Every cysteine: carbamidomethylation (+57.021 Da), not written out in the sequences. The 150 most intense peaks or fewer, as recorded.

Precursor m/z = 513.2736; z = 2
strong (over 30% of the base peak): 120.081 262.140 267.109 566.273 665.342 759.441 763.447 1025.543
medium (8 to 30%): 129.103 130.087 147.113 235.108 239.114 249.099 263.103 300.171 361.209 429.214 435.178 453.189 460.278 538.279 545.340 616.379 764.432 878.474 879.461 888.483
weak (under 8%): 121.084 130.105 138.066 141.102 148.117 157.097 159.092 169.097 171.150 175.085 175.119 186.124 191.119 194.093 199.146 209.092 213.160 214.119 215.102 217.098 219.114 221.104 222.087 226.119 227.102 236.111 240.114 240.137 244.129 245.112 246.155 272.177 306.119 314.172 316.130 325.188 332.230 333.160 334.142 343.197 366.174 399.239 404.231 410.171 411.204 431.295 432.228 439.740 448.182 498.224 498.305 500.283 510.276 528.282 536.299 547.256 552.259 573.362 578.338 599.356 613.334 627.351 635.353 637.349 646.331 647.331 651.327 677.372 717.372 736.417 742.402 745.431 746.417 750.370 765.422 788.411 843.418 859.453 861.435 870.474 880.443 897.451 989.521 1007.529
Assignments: 147.11: y1, 262.14: y2, 361.21: y3, 460.28: y4, 573.36: y5, 759.44: y6, 888.48: y7, 267.11: b2, 453.19: b3, 566.27: b4, 665.34: b5, 129.10: y1-H2O, 130.09: y1-NH3, 244.13: y2-H2O, 245.11: y2-NH3, 343.20: y3-H2O, 870.47: y7-H2O, 249.10: b2-H2O, 435.18: b3-H2O, 647.33: b5-H2O, 239.11: a2, 538.28: a4, 637.35: a5, 1025.54: prec, 171.15: VV-CO internal, 199.15: VV internal, 213.16: IV internal, 215.10: VD internal, 272.18: WI-CO internal, 300.17: WI internal, 314.17: VVD internal, 316.13: EW internal, 399.24: WIV internal, 411.20: EWI-H2O internal, 429.21: EWI internal, 498.31: WIVV internal, 528.28: EWIV internal, 159.09: immonium W, 130.11: y1-H2O M+1, 148.12: y1 M+1
Likeliest peptide: HEWIVVDK 0.99
Calculated monoisotopic mass: 1024.5342 Da | Matched intensity: 63% | Residues the ladder does not order: none

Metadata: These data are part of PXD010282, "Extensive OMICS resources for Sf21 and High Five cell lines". Organisms in this study: Spodoptera frugiperda and Trichoplusia ni. Sample details: strain: High Five; material: cells; extract: tryptic peptides, high pH reversed-phase prefractionated; method: MaxQuant Andromeda peak list, HCD FTMS. Digest: trypsin. These are deconvoluted peaks, so an ion of higher charge, the precursor included, can appear at its 1+ m/z.